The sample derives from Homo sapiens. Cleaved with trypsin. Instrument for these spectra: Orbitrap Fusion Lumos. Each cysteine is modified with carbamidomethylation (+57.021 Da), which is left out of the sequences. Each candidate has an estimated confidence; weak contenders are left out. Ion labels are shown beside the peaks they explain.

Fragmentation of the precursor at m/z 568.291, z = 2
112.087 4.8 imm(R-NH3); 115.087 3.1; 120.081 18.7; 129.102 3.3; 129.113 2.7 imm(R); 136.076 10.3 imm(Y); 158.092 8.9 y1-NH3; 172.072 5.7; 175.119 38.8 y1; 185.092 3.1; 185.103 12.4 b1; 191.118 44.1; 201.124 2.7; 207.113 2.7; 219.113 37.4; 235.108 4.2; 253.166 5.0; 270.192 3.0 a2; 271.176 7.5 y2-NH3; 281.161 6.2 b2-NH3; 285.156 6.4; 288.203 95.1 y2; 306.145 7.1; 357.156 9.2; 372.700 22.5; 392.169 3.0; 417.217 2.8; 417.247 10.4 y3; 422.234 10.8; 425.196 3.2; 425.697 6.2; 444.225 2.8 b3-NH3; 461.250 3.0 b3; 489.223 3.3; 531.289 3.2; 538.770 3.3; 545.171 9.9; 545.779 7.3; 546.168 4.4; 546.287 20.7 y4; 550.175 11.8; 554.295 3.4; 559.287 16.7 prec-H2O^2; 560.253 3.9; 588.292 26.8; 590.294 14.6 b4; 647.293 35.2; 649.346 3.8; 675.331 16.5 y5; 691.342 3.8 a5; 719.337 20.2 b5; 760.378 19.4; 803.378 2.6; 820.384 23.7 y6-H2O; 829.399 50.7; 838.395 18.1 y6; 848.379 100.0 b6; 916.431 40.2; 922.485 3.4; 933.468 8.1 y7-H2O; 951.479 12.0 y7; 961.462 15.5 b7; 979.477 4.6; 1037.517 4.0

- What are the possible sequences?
  [+27.9949]-RLYEEEIR (85%)